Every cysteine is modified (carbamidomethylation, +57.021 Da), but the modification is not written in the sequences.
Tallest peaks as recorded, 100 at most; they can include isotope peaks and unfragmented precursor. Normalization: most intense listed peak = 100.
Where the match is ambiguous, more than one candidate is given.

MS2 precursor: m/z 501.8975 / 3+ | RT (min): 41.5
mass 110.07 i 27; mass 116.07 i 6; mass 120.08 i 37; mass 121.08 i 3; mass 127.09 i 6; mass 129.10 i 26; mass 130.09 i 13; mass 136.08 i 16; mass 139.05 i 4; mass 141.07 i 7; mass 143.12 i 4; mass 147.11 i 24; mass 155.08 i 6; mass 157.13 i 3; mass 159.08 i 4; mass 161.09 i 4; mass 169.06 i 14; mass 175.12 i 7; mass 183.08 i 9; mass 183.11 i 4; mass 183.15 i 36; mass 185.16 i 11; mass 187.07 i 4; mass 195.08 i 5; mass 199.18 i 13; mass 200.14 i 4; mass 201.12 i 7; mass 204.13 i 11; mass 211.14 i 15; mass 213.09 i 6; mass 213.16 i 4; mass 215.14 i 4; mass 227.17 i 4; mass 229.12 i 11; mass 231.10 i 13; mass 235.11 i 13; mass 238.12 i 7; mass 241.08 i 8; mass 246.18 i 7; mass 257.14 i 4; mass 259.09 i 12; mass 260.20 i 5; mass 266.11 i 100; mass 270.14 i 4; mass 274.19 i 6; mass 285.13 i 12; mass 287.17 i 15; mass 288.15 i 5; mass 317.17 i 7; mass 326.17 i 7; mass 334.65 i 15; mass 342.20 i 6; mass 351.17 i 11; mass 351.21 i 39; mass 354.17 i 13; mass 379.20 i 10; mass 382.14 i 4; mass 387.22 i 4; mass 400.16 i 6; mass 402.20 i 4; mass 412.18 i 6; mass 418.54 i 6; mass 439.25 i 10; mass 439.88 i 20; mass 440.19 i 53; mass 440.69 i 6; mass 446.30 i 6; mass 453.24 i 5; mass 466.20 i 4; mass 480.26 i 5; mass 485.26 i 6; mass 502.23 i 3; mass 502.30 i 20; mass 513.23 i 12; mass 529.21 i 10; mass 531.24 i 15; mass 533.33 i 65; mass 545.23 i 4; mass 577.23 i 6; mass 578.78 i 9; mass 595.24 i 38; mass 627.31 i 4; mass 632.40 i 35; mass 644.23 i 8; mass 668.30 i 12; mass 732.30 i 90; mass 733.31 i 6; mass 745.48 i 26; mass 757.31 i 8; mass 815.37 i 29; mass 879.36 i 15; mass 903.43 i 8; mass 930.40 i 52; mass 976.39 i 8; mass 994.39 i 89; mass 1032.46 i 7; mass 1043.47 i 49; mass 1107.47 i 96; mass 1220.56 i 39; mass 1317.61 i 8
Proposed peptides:
1. EGPLLDFHEDM(ox)GK (prob. 99%)
PTMs: oxidation on M11; Formula: C65H98N16O23S; Precursor mass error: -0.3 ppm; Matched intensity: 62%; Backbone bonds with an ion: 11 of 12; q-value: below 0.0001; Protein: Oxysterol-binding protein (SMACR_02977, A0A8S8ZZK9); Residues: 501-513; Precursor neutral mass: 1502.671 Da
Annotation: 110.07 H immonium | 120.08 F immonium | 121.08 F immonium+i | 127.09 internal GP-28 | 129.10 y1-18 | 130.09 y1-17 | 147.11 y1 | 155.08 internal GP | 159.08 a2 | 169.06 b2-18 | 183.15 internal PL-28 | 187.07 b2 | 199.18 internal LL-28 | 201.12 internal LD-28 | 204.13 y2 | 211.14 internal PL | 227.17 internal LL | 229.12 internal LD | 257.14 internal FH-28 | 266.11 b3-18 | 285.13 internal FH | 287.17 y3-64 | 342.20 internal LLD | 351.17 y3 | 379.20 b4-18 | 382.14 internal HED | 400.16 internal DFH | 402.20 y4-64 | 439.25 internal PLLD | 439.88 y11^3 | 440.19 y7^2 | 440.69 y7^2+i | 466.20 y4 | 529.21 internal DFHE | 531.24 y5-64 | 545.23 y9-18^2 | 577.23 y5-18 | 595.24 y5 | 668.30 y6-64 | 732.30 y6 | 815.37 y7-64 | 879.36 y7 | 976.39 y8-18 | 994.39 y8 | 1107.47 y9 | 1220.56 y10 | 1317.61 y11

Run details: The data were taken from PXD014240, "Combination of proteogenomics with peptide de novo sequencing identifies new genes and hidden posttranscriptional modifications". The specimen is from Sordaria macrospora. Recorded for this sample: strain: R19027 (wild type); genotype: wild type; genome: PRJNA391581; material: mycelium; time: 7 days; medium: BMM liquid medium; method: trypsin digestion, pH 8. Proteins were proteolysed with trypsin.